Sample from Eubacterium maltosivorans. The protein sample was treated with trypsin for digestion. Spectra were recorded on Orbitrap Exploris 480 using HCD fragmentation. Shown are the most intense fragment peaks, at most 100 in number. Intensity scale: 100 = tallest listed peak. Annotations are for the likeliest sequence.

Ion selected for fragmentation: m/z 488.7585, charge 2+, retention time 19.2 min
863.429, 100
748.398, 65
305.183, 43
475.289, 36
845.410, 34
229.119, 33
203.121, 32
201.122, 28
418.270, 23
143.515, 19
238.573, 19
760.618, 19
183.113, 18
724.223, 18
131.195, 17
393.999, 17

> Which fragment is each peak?
y3+ 305.183, y4+ 418.270, y5+ 475.289, y7+ 748.398, y8+ 863.429, b2+ 229.119, y8-H2O+ 845.410, a2+ 201.122

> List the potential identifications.
1) IDSWGIGTK (99%)

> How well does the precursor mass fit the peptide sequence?
theoretical_mz=488.7585; error=-0.1 ppm.

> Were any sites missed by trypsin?
There are none.